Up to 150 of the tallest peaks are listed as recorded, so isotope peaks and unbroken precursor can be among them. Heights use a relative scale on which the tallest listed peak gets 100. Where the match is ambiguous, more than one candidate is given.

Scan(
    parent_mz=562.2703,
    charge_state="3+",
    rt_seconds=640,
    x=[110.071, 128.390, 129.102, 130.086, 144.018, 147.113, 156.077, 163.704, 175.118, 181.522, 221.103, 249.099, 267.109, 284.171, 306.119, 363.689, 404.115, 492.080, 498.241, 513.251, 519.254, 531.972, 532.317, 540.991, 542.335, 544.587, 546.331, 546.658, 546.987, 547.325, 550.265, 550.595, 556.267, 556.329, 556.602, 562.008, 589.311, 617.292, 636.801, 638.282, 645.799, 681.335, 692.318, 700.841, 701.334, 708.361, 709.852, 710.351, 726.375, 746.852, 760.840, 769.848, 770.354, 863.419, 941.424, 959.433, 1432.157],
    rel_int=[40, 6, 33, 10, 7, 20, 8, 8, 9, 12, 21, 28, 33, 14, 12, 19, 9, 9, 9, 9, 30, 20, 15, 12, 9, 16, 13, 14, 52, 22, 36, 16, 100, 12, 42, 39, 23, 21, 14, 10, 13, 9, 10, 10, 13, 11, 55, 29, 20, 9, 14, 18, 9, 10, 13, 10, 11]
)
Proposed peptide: EHGKGESPHHGTFHK
Certainty: high
PTMs: none
Elemental formula: C73H105N25O22
Precursor error: +1.5 ppm
Explained intensity: 61%
Protein: Transmembrane protein (TGME49_267740, S8EYU6)
Location: 130-144
Taxon: Toxoplasma gondii
Precursor neutral mass: 1683.789 Da
Residues the ladder does not order: G5-E6, S7-P8, G11-F13
Marked peaks: {"147.11": "y1", "284.17": "y2", "589.31": "y5", "726.38": "y6", "363.69": "y6++", "863.42": "y7", "617.29": "y11++", "681.34": "y12++", "709.85": "y13++", "519.25": "y14+++", "267.11": "b2", "638.28": "b6", "959.43": "b9", "769.85": "b14++", "129.10": "y1-H2O", "130.09": "y1-NH3", "708.36": "y6-H2O", "700.84": "y13-H2O++", "701.33": "y13-NH3++", "249.10": "b2-H2O", "306.12": "b3-H2O", "941.42": "b9-H2O", "692.32": "b13-H2O++", "760.84": "b14-H2O++", "556.27": "precursor-H2O+++", "110.07": "immonium H", "556.60": "precursor-H2O+++ isotope", "710.35": "y13++ isotope", "770.35": "b14++ isotope"}

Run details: The biological material was derived from Toxoplasma gondii ME49. Conditions of this sample: strain: ME49; extract: in-gel tryptic digest. Protease used: trypsin. Spectrometer: Orbitrap Eclipse.